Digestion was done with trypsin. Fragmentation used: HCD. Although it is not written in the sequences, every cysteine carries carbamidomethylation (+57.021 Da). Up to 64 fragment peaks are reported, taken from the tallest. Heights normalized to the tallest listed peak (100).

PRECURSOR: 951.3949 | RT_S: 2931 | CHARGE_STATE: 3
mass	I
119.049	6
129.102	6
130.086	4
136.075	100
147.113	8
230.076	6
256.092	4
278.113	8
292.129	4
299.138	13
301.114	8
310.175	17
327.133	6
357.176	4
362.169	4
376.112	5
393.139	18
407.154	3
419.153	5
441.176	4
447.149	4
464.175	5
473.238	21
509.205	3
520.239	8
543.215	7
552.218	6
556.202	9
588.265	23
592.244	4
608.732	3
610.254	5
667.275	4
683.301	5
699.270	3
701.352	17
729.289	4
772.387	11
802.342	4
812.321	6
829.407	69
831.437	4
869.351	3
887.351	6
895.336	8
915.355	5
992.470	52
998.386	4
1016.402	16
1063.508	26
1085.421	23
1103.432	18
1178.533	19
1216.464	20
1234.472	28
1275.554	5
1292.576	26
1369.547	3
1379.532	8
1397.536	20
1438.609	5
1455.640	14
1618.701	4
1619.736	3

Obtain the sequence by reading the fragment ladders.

A precursor at m/z 951.3949 with charge 3+ means a neutral mass of 2851.163 Da.

y series, C-terminal end first, starting from the mass of water plus a proton (19.018):
y1 147.113: +128.095 = K
y2 310.175: +163.062 = Y
y3 473.238: +163.063 = Y
y4 588.265: +115.027 = D
y5 701.352: +113.087 = L/I
y6 772.387: +71.035 = A
y7 829.407: +57.020 = G
y8 992.470: +163.063 = Y
y9 1063.508: +71.038 = A
y10 1178.533: +115.025 = D
y11 1292.576: +114.043 = N
y12 1455.640: +163.064 = Y
y13 1618.701: +163.061 = Y
Last y -> MH+ (whole peptide): 1233.47 = residues left unassigned

b ions, from the N-terminus, starting at a proton (1.007):
b(n) 362.169: +361.162 = residues left unassigned
b(n) 610.254: +248.085 = a gap that could be M(+15.99) + T
b(n) 667.275: +57.021 = G
b(n) 887.351: +220.076 = a gap that could be G + Y
b(n) 1016.402: +129.051 = E
b(n) 1103.432: +87.030 = S
b(n) 1234.472: +131.040 = M
b(n) 1397.536: +163.064 = Y

Combined: [361.162][248.085]G[220.076]ESMYYNDAYGALDYYK. These steps give only the mass of each gap. L is written for L/I.

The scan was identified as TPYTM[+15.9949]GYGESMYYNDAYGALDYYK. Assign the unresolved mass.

- TPY: calculated 361.164, observed 361.162
- TM[+15.9949]: calculated 248.083, observed 248.085
- YG: calculated 220.085, observed 220.076
Whole peptide: calculated 2851.167 Da, measured 2851.163.

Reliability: 98%
Fragment ions: 129.102 = y1-H2O, 130.086 = y1-NH3, 136.075 = imm. Y, 147.113 = y1, 230.076 = ND internal, 278.113 = YN internal, 292.129 = AYG internal, 299.138 = YY-CO internal, 301.114 = NDA internal, 310.175 = y2, 327.133 = YY internal, 357.176 = GALD internal, 362.169 = b3, 393.139 = YND internal, 407.154 = GYGE internal, 441.176 = YYN internal, 464.175 = YNDA internal, 473.238 = y3, 509.205 = PYTM[+15.9949] internal, 556.202 = YYND internal, 588.265 = y4, 592.244 = b5-H2O, 610.254 = b5, 667.275 = b6, 701.352 = y5, 729.289 = PYTM[+15.9949]GY internal, 772.387 = y6, 812.321 = b7-H2O, 829.407 = y7, 869.351 = b8-H2O, 887.351 = b8, 992.470 = y8, 998.386 = b9-H2O, 1016.402 = b9, 1063.508 = y9, 1085.421 = b10-H2O, 1103.432 = b10, 1178.533 = y10, 1216.464 = b11-H2O, 1234.472 = b11, 1275.554 = y11-NH3, 1292.576 = y11, 1369.547 = a12, 1379.532 = b12-H2O, 1397.536 = b12, 1438.609 = y12-NH3, 1455.640 = y12, 1618.701 = y13